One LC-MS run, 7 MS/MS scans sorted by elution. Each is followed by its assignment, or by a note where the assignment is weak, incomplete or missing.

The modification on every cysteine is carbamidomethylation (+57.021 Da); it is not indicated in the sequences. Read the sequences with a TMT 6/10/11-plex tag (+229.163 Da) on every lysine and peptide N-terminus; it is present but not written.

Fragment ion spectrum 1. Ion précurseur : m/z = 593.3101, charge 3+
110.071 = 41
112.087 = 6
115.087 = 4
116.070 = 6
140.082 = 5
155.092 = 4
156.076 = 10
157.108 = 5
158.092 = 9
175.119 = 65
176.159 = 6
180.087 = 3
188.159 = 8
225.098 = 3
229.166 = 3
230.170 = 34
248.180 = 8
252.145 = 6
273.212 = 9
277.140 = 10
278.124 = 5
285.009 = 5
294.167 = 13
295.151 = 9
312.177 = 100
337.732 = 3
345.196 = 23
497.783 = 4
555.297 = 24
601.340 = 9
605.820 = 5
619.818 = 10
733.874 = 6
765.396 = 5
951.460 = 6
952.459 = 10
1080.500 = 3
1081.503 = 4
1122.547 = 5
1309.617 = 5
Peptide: N[+0.9840]KYEDEIN[+0.9840]HR
Match probability: 0.99
Protein match: Keratin, type II cytoskeletal 7 (KRT7, P08729)
Peak assignments:
immonium H 110.071
immonium R-NH3 112.087
y1-H2O 157.108
y1-NH3 158.092
y1 175.119
intact tag 230.170
y2-H2O 294.167
y2-NH3 295.151
y2 312.177
b1 345.196
b4++ 497.783
b5++ 555.297
b6++ 619.818
b8++ 733.874
internal KYED 765.396

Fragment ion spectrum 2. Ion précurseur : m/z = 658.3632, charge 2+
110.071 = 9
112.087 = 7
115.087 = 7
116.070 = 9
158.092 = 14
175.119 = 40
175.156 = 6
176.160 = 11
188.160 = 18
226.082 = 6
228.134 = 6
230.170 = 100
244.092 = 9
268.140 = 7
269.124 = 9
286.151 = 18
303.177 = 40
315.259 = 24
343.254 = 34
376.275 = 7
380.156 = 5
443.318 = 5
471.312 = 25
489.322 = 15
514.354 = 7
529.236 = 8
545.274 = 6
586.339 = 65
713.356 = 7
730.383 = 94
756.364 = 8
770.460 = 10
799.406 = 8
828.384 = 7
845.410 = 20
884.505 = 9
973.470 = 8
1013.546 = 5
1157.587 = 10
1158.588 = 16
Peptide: LQN[+0.9840]ALNEQR
Match probability: 0.99
Protein match: Nuclear mitotic apparatus protein 1 (NUMA1, Q14980)
Peak assignments:
immonium R-NH3 112.087
y1-NH3 158.092
y1 175.119
internal LN 228.134
intact tag 230.170
internal QN[+0.9840] 244.092
y2-NH3 286.151
y2 303.177
a1 315.259
b1 343.254
a2 443.318
b2 471.312
y4-NH3 529.236
b3 586.339
y6-NH3 713.356
y6 730.383
b5 770.460
y7-NH3 828.384
y7 845.410
b6 884.505
y8 973.470
b7 1013.546

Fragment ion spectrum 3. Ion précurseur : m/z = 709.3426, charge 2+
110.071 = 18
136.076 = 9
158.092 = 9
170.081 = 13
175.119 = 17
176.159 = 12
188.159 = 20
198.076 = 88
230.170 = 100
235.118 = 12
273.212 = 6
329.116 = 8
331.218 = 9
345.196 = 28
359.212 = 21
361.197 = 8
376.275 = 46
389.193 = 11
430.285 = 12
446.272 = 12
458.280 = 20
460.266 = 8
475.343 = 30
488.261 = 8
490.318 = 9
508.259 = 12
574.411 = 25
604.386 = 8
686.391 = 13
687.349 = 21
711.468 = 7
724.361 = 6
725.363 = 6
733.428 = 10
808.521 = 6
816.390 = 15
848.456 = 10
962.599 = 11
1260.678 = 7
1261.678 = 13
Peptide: YN[+0.9840]ADYDLSAR
Match probability: 0.70
Peak assignments:
immonium Y 136.076
y1-NH3 158.092
y1 175.119
intact tag 230.170
y4 446.272
b2 508.259
y6 724.361

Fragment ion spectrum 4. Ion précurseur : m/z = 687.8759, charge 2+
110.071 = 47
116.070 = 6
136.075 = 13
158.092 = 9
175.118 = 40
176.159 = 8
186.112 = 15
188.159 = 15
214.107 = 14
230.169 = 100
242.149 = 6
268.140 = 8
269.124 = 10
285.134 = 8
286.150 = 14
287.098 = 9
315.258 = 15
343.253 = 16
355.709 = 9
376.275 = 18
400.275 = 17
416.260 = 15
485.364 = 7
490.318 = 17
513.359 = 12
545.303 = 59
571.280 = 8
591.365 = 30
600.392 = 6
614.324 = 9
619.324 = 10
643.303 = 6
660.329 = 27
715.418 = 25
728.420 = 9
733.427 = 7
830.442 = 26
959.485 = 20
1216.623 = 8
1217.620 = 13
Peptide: LGLSDN[+0.9840]EIQR
Match probability: 0.99
Peak assignments:
y1-NH3 158.092
y1 175.118
intact tag 230.169
internal IQ 242.149
y2-NH3 286.150
a1 315.258
b1 343.253
b2 400.275
y3 416.260
a3 485.364
b3 513.359
y4 545.303
b4 600.392
y5-NH3 643.303
y5 660.329
b5 715.418
b6 830.442
b7 959.485

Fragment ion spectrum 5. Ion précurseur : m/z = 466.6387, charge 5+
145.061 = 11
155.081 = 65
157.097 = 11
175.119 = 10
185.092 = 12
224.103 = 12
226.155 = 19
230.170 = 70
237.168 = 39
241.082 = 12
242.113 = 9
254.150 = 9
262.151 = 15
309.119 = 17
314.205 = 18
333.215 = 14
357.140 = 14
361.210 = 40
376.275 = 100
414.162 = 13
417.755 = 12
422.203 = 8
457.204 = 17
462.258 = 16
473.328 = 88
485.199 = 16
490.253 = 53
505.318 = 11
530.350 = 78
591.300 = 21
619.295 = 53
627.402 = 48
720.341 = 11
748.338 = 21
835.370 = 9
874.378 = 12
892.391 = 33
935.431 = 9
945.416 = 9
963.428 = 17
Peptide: MEEESGAPGVPSGN[+0.9840]GAPGPK isolated at M+2
Match probability: 0.90
Protein match: Heterogeneous nuclear ribonucleoprotein M (HNRNPM, P52272)
Peak assignments:
internal SG 145.061
internal PG 155.081
internal GV 157.097
internal PS 185.092
internal PSG-H2O 224.103
intact tag 230.170
y2++ 237.168
internal PSG 242.113
internal PGV 254.150
y4++ 314.205
a1 333.215
internal PSGN[+0.9840] 357.140
b1 361.210
y1 376.275
internal PSGN[+0.9840]G 414.162
a2 462.258
y2 473.328
internal PSGN[+0.9840]GA 485.199
b2 490.253
y3 530.350
a3 591.300
b3 619.295
y4 627.402
a4 720.341
b4 748.338
b5 835.370
b6-H2O 874.378
b6 892.391
a7 935.431
b7-H2O 945.416
b7 963.428

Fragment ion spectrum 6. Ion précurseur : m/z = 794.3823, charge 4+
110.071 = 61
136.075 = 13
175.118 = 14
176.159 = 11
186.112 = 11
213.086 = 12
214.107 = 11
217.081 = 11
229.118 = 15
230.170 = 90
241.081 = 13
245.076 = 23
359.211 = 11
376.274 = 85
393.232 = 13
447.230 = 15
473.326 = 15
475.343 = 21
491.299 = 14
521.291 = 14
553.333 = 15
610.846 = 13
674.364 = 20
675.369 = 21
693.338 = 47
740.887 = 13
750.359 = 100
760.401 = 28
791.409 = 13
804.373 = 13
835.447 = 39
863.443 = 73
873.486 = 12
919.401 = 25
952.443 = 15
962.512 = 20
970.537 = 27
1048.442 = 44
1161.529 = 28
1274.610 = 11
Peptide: YQGDGIVEDEEETMEN[+0.9840]NEEKK
Match probability: 0.80
Other candidates: YQGDGIVEDEEETMENN[+0.9840]EEKK, probability 0.05
Localization is not certain.
Protein match: Bcl-2-associated transcription factor 1 (BCLAF1, Q9NYF8)
Peak assignments (best match):
immonium Y 136.075
internal ED-CO 217.081
internal VE 229.118
intact tag 230.170
internal ED 245.076
y1 376.274
b1 393.232
b2 521.291
y5++ 553.333
y6++ 610.846
y7++ 675.369
b4 693.338
y8++ 740.887
b5 750.359
y9++ 791.409
a6 835.447
b6 863.443
b7 962.512

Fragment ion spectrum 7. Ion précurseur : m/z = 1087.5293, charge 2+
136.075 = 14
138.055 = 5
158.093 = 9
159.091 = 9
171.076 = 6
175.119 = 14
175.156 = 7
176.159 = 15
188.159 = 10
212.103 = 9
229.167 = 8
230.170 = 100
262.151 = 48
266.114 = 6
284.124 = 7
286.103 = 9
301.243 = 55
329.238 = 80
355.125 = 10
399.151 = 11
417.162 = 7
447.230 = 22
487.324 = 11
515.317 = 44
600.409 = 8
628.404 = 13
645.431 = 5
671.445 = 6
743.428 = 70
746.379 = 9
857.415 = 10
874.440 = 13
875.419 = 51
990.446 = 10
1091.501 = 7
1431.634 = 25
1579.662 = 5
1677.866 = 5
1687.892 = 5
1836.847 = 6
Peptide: VWLDPNETN[+0.9840]EIAN[+0.9840]ANSR
Match probability: 0.85
Other candidates: VWLDPNETN[+0.9840]EIANAN[+0.9840]SR, probability 0.15
Localization is not certain.
Protein match: Large ribosomal subunit protein eL19 (RPL19, P84098)
Peak assignments (best match):
y1-NH3 158.093
immonium W 159.091
y1 175.119
internal PN 212.103
intact tag 230.170
y2 262.151
a1 301.243
b1 329.238
y4 447.230
a2 487.324
b2 515.317
a3 600.409
b3 628.404
b4 743.428
y7 746.379
y8-H2O 857.415
y8 875.419
y9 990.446
y10 1091.501
y13 1431.634

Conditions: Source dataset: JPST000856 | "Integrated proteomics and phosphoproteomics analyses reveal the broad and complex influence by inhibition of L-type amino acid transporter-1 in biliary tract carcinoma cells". Sample source (organism): Homo sapiens. Experimental condition: strain: KKU-213; material: biliary tract cancer cells; extract: whole proteome. For digestion, trypsin was used. Acquisition was done on Q Exactive.